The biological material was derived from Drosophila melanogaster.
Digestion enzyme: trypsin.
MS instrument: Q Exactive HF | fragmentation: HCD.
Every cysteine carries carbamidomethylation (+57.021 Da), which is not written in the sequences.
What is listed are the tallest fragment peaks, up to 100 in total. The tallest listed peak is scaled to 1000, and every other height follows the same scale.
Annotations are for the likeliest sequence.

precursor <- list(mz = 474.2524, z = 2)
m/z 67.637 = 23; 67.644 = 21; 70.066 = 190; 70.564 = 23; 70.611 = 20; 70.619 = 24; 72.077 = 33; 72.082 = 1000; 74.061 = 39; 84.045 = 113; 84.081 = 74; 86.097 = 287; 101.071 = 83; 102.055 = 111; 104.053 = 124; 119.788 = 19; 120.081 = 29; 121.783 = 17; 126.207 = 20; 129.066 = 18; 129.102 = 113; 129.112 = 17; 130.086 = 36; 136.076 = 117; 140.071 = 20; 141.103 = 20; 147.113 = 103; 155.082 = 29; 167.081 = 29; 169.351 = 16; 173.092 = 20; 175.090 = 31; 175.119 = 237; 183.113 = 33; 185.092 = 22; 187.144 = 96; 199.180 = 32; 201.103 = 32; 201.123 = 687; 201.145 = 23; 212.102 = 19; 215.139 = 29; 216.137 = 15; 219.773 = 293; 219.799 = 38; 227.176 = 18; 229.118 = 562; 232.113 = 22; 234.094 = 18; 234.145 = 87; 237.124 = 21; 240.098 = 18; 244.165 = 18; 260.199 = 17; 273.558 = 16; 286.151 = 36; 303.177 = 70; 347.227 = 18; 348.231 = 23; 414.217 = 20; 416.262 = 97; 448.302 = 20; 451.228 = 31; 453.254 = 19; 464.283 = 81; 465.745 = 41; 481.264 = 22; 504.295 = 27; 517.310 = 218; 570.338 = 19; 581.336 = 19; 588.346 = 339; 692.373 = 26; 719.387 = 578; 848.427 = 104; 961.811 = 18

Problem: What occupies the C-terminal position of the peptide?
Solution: It is arginine (R).

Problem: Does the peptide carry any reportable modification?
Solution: Nope.

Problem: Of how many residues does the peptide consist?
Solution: 8 residues in total.

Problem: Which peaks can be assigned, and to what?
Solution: 175.119 = y1, 303.177 = y2, 416.262 = y3, 517.310 = y4, 588.346 = y5, 719.387 = y6, 848.427 = y7, 229.118 = b2, 286.151 = y2-NH3, 570.338 = y5-H2O, 201.123 = a2, 155.082 = internal AT-H2O, 173.092 = internal AT, 187.144 = internal TL-CO, 215.139 = internal TL, 72.082 = immonium V, 74.061 = immonium T, 84.045 = immonium E-H2O, 86.097 = immonium L/I, 101.071 = immonium Q, 102.055 = immonium E, 104.053 = immonium M

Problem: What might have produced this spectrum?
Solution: VEMATLQR
Estimated probability: 99%

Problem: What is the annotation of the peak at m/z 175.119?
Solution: m/z 175.119 = y1; the last residue (R), charge 1+.

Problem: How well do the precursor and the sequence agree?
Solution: The expected m/z is 474.2526, making the error -0.4 ppm.

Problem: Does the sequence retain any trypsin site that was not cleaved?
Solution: Missed sites: 0.

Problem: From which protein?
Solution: Proteasome subunit alpha type-4 (Prosalpha3, P18053), residues 214 to 221.